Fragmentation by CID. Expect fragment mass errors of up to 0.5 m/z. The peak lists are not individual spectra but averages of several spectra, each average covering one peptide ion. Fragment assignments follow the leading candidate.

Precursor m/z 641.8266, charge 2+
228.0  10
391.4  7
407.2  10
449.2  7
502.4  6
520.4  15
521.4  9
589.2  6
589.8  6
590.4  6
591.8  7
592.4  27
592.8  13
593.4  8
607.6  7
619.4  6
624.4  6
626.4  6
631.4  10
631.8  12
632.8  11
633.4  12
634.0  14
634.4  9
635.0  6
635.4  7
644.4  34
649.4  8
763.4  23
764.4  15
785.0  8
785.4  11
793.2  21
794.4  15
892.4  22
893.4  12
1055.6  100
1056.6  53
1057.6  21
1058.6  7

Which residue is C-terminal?
Arginine (R).

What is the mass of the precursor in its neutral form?
1281.639 Da. Working: subtract the proton mass 1.00728 from the m/z, then multiply by 2.

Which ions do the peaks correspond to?
| m/z | ion |
|---|---|
| 407.2 | y3 +TMR |
| 649.4 | y5 +EL |
| 892.4 | y7 +EN |
| 1055.6 | y8 +Y |
| 592.4 | y9++ +K |
| 228.0 | b2 +VK |
| 391.4 | b3 +Y |
| 631.4 | y5-H2O |
| 520.4 | y4 or b4 |
| 763.4 | y6 or b6 |
| 893.4 | y7 iso1 |
| 1056.6 | y8 iso1 |

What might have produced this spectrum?
VKYENELTMR [99%]